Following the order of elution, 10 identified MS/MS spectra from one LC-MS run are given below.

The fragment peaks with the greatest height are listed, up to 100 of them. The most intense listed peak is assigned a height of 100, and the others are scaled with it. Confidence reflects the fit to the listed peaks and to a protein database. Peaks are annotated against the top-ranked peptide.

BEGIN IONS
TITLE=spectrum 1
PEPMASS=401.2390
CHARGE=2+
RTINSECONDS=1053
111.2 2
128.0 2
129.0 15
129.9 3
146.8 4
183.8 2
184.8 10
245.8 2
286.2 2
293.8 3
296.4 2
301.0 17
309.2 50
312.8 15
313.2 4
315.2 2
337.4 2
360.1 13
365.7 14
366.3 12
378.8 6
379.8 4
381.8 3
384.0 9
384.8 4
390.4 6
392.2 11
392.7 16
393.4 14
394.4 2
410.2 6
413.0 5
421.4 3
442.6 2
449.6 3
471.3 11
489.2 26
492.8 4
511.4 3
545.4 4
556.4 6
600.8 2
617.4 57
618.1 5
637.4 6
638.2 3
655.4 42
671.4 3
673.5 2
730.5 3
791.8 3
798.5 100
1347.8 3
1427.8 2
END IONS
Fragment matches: 360.1 y3 +NVK | 489.2 y4 +E | 617.4 y5 +K | 309.2 y5^2+ | 730.5 y6 +L | 365.7 y6^2+ | 184.8 b2 +AL | 313.2 b3 +K | 556.4 b5 +EN | 655.4 b6 +V | 129.0 y1-H2O | 471.3 y4-H2O | 637.4 b6-H2O | 392.2 prec-H2O^2+
Rank 1: ALKENVK
Confidence in the match: very high
Modifications: none; Precursor mass error: -15.1 ppm; Explained intensity: 48%; Neutral mass: 800.463 Da

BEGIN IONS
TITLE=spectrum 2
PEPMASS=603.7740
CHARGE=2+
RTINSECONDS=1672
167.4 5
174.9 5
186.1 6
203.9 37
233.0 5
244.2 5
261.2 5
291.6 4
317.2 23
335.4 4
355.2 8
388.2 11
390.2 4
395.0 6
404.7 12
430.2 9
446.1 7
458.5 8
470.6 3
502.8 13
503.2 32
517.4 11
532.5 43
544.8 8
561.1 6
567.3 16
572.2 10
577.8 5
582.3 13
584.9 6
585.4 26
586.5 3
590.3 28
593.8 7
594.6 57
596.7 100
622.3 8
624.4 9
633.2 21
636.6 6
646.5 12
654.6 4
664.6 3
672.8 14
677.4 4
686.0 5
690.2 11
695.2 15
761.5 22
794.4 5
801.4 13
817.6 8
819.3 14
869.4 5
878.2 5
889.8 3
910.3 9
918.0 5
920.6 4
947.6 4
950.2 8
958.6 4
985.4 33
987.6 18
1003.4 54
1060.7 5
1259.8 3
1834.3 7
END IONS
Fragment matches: 203.9 y2 +GK | 317.2 y3 +I | 388.2 y4 +A | 517.4 y5 +E | 646.5 y6 +E | 761.5 y7 +D | 503.2 y9^2+ +DQ | 446.1 b4 | 561.1 b5 +D | 690.2 b6 +E | 819.3 b7 +E | 1003.4 b9 +AI | 987.6 y9-NH3 | 801.4 b7-H2O | 985.4 b9-H2O | 594.6 prec-H2O^2+
Rank 1: SDDQDEEAIGK
Confidence in the match: very high
Modifications: none; Precursor mass error: +23.7 ppm; Explained intensity: 40%; Neutral mass: 1205.533 Da

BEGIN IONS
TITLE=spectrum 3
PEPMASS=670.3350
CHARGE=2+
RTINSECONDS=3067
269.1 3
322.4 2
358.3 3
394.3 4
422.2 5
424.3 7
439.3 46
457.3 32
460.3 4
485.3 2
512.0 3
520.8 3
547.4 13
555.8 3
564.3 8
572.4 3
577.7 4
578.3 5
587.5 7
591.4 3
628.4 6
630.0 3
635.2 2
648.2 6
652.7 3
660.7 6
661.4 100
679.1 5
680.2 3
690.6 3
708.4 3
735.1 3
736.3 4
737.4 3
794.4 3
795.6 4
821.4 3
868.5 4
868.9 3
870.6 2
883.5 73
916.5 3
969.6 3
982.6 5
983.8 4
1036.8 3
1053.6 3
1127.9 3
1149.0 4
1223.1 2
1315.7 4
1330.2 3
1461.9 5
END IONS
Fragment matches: 424.3 y3 +YNK | 587.5 y4 +Y | 883.5 y7 +PQA | 982.6 y8 +V | 1053.6 y9 +A | 358.3 b4 | 457.3 b5 +V | 916.5 b9 | 439.3 b5-H2O | 661.4 prec-H2O^2+
Rank 1: ANTAVPQAYYNK
Confidence in the match: very high
Modifications: none; Precursor mass error: -1.0 ppm; Explained intensity: 63%; Neutral mass: 1338.655 Da

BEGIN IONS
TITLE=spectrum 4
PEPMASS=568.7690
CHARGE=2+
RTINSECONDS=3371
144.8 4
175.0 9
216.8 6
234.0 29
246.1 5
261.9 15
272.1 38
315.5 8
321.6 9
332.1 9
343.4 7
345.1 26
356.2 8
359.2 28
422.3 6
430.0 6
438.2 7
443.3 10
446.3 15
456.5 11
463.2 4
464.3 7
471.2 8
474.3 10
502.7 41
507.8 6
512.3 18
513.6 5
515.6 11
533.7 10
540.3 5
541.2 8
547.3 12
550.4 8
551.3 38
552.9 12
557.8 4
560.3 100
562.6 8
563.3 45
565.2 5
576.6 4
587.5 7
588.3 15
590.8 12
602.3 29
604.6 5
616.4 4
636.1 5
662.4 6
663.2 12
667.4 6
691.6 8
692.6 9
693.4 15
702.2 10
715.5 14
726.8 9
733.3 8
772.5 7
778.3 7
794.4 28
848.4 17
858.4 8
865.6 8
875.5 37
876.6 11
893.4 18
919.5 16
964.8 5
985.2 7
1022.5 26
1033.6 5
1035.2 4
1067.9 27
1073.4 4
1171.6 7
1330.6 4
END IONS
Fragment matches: 175.0 y1 +R | 272.1 y2 +P | 359.2 y3 +S | 474.3 y4 +D | 602.3 y5 +Q | 715.5 y6 +I | 875.5 y7 +C[+57.0215] | 438.2 y7^2+ | 1022.5 y8 +F | 261.9 b2 +NF | 422.3 b3 +C[+57.0215] | 663.2 b5 +IQ | 778.3 b6 +D | 865.6 b7 +S | 858.4 y7-NH3 | 502.7 y8-H2O^2+ | 848.4 b7-NH3 | 234.0 a2 | 876.6 y7 isotope
Rank 1: NFC[+57.0215]IQDSPR
Confidence in the match: very high
Modifications: carbamidomethylation on C3; Precursor mass error: +13.5 ppm; Explained intensity: 34%; Neutral mass: 1135.523 Da

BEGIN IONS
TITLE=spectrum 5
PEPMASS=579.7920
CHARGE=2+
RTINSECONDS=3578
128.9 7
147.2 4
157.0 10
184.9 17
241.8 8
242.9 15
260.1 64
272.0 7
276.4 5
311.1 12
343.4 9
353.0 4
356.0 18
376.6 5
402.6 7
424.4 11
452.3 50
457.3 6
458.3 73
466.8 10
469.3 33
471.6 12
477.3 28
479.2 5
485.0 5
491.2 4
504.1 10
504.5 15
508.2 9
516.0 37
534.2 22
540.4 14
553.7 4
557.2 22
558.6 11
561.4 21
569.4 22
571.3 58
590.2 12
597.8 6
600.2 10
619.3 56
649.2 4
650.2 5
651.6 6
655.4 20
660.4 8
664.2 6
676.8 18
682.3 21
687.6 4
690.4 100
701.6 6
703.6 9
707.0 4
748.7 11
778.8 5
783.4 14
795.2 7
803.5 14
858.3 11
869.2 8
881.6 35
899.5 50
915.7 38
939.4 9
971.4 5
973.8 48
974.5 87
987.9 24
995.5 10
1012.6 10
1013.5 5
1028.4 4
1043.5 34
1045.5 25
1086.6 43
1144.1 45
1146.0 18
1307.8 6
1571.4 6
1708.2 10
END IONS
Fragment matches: 147.2 y1 +K | 260.1 y2 +I | 619.3 y5 +DED | 690.4 y6 +A | 803.5 y7 +L | 974.5 y9 +GN | 1045.5 y10 +A | 469.3 b5 | 540.4 b6 +A | 655.4 b7 +D | 899.5 b9 +ED | 1012.6 b10 +I | 452.3 b5-NH3 | 995.5 b10-NH3 | 157.0 a2 | 571.3 prec-H2O^2+ | 1013.5 b10 isotope
Rank 1: IAGNLADEDIK
Confidence in the match: very high
Modifications: none; Precursor mass error: -20.2 ppm; Explained intensity: 39%; Neutral mass: 1157.569 Da

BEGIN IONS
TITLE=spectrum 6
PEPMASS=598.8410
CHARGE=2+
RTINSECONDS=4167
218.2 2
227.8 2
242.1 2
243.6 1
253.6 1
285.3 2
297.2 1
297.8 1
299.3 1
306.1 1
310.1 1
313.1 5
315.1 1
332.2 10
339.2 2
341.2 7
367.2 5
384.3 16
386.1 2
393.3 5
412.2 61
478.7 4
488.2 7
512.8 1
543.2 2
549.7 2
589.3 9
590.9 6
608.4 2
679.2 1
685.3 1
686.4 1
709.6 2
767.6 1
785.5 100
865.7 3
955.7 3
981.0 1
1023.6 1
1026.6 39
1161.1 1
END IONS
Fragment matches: 218.2 y2 +AK | 332.2 y3 +N | 488.2 y5 +GV | 589.3 y6 +T | 785.5 y8 +PV | 393.3 y8^2+ | 955.7 y10 +GL | 1026.6 y11 +A | 549.7 y12^2+ +A | 412.2 b5 | 608.4 b7 +PV | 709.6 b8 +T | 865.7 b10 +GV | 384.3 a5
Rank 1: VAAGLPVTGVNAK
Confidence in the match: very high
Modifications: none; Precursor mass error: -20.9 ppm; Explained intensity: 82%; Neutral mass: 1195.667 Da

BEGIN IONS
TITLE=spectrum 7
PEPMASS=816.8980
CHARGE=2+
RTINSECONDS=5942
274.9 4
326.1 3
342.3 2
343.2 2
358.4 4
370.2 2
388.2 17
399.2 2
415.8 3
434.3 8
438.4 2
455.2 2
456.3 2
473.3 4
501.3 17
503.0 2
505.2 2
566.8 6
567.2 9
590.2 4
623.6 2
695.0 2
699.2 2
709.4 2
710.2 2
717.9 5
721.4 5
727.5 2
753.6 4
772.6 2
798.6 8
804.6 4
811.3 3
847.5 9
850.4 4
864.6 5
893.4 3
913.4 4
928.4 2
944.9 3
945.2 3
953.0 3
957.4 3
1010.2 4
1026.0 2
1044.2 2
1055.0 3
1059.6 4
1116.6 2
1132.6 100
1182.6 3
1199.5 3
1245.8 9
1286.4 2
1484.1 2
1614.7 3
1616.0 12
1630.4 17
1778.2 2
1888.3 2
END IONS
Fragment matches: 434.3 y3 +QMR | 590.2 y5 +GV | 721.4 y6 +M | 1132.6 y10 | 567.2 y10^2+ | 1245.8 y11 +L | 623.6 y11^2+ | 274.9 b2 +C[+57.0215]N | 388.2 b3 +L | 501.3 b4 +L | 1199.5 b11 | 370.2 b3-H2O | 1182.6 b11-NH3 | 473.3 a4
Rank 1: C[+57.0215]NLLPGEQMGVQMR
Confidence in the match: high
Modifications: carbamidomethylation on C1; Precursor mass error: +14.2 ppm; Explained intensity: 54%; Neutral mass: 1631.781 Da

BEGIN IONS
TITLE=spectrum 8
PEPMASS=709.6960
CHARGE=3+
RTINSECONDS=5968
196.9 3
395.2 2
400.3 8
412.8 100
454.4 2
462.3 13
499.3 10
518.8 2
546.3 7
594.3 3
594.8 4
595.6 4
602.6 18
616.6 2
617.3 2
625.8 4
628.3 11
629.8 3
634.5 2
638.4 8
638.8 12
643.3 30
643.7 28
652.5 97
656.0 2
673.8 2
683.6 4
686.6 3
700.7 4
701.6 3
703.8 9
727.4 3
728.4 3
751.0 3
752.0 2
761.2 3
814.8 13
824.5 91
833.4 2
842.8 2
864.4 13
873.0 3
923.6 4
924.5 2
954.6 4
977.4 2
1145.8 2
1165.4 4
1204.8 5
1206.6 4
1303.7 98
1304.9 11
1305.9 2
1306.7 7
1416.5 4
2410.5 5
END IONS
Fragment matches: 400.3 y3 +PQR | 499.3 y4 +V | 628.3 y5 +E | 727.4 y6 +V | 824.5 y7 +P | 412.8 y7^2+ | 923.6 y8 +V | 462.3 y8^2+ | 833.4 b8 | 546.3 b10^2+ +EE | 1204.8 b11 +I | 602.6 b11^2+ | 1303.7 b12 +V | 652.5 b12^2+ | 814.8 b15^2+ +PVE | 864.4 b16^2+ +V | 638.8 y11-H2O^2+ | 643.3 b12-H2O^2+ | 703.8 prec-H2O^3+ | 924.5 y8 isotope
Rank 1: ATNDGAFREEIVPVEVPQR
Confidence in the match: very high
Modifications: none; Precursor mass error: -4.4 ppm; Explained intensity: 79%; Neutral mass: 2126.066 Da

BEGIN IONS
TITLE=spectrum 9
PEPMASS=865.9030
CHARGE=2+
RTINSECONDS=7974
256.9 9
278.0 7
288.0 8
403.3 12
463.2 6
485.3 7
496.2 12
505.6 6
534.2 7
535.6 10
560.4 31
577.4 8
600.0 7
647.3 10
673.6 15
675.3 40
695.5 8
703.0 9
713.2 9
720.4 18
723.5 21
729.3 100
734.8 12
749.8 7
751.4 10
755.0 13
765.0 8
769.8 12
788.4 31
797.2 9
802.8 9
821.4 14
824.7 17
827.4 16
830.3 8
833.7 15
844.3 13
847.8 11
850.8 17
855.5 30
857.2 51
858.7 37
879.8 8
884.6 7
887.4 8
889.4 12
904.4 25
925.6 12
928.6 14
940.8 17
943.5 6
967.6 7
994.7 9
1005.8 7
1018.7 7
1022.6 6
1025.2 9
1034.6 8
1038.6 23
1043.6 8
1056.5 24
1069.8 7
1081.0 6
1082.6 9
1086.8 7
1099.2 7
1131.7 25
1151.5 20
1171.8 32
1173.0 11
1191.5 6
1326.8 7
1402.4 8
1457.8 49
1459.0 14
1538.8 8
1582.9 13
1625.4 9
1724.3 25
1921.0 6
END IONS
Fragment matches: 463.2 y4 | 560.4 y5 +P | 675.3 y6 +D | 788.4 y7 +L | 887.4 y8 +V | 1018.7 y9 +M | 1131.7 y10 +L | 1457.8 y13 +PND | 729.3 y13^2+ | 485.3 b4 | 844.3 b7 +DLM | 943.5 b8 +V | 1056.5 b9 +L | 1171.8 b10 +D | 720.4 y13-H2O^2+ | 695.5 b6-H2O | 827.4 b7-NH3 | 925.6 b8-H2O | 1038.6 b9-H2O | 857.2 prec-H2O^2+ | 1459.0 y13 isotope
Rank 1: IC[+57.0215]PNDLMVLDPNAMK
Confidence in the match: very high
Modifications: carbamidomethylation on C2; Precursor mass error: -16.6 ppm; Explained intensity: 44%; Neutral mass: 1729.791 Da

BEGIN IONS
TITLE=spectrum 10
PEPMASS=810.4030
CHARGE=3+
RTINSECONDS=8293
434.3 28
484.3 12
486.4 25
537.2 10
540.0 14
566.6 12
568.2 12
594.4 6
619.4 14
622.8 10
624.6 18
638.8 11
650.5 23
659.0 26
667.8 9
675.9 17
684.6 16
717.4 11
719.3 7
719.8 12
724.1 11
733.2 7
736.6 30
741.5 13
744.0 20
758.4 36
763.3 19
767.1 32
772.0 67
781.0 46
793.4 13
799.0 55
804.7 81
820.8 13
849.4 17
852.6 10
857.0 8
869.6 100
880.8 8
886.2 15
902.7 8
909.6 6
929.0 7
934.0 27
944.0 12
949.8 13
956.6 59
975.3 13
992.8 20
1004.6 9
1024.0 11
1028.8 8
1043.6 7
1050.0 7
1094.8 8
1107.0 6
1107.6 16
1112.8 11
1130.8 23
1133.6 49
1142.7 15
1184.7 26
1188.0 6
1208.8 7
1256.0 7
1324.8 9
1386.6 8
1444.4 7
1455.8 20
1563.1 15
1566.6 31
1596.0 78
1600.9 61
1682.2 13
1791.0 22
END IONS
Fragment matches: 869.6 y8 | 956.6 y9 +S | 1043.6 y10 +S | 1130.8 y11 +S | 622.8 y12^2+ +I | 849.4 b10 | 537.2 b12^2+ +HS | 650.5 b14^2+ +LI | 1386.6 b15 +S | 781.0 b17^2+ +SS | 886.2 b19^2+ +PI | 1050.0 b22^2+ +DVN | 1107.0 b23^2+ +L | 852.6 y8-NH3 | 1455.8 b16-H2O | 772.0 b17-H2O^2+ | 804.7 prec-H2O^3+
Rank 1: GIGASAMGFGHSLISSSPIDVNLAK
Confidence in the match: very high
Modifications: none; Precursor mass error: -22.6 ppm; Explained intensity: 33%; Neutral mass: 2428.187 Da

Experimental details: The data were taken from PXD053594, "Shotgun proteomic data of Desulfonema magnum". The sample was sourced from Desulfonema magnum str. Montpellier. The study asks how the sulfate-reducing Desulfobacteraceae family achieves its broad substrate range, using proteogenomics of six representative species grown on many substrates. This dataset holds shotgun proteomes of Desulfonema magnum cells grown with different single organic substrates (aliphatic acids and aromatic compounds), one run per substrate here. Sample details: material: cells; medium: butyrate; extract: whole-cell lysate, in-solution tryptic digest (shotgun). The peptides come from proteins digested with trypsin. MS instrument: Bruker Daltonics amaZon series. MS2 resolution: low (0.5 m/z tolerance).